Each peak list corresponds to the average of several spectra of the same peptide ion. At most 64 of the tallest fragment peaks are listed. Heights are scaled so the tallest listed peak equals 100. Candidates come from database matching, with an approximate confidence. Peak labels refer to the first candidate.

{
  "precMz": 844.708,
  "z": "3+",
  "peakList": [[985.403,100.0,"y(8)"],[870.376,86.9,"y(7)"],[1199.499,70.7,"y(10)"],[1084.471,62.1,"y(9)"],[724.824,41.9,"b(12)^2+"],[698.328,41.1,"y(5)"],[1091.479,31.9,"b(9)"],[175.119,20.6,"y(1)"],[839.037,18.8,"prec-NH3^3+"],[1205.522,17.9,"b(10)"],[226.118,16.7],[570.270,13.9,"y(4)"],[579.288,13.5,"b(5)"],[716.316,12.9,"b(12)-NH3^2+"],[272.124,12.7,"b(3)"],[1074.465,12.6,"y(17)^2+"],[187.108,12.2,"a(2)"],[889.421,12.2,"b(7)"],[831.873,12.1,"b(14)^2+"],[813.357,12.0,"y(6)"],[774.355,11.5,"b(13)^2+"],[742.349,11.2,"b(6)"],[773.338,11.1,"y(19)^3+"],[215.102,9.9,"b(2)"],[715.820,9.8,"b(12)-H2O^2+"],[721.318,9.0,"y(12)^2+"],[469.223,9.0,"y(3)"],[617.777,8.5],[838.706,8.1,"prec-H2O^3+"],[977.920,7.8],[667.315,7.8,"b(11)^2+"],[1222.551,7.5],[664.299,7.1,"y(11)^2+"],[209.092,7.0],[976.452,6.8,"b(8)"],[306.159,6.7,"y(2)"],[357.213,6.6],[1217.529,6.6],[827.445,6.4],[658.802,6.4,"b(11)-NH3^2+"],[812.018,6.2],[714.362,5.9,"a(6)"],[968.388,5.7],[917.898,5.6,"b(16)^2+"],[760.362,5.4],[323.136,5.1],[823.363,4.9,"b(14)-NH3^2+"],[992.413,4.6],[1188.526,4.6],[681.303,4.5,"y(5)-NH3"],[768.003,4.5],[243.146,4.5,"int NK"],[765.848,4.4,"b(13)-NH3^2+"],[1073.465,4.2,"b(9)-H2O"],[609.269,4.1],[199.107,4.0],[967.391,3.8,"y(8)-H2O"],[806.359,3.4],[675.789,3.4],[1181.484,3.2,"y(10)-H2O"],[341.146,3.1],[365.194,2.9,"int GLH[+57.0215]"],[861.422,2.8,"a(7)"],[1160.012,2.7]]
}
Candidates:
1) VDGLH[+57.0215]YFSDNKDVDGDQTYMR	high
PTMs: carbamidomethylation on H5; Elemental formula: C108H158N30O39S; Calculated monoisotopic mass: 2531.1023 Da; Protein: Outer membrane porin C (ompC, P06996); Position in protein: 38-58; Residues the ladder does not order: V1-D2

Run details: Sample: Escherichia coli. Fragmentation | HCD.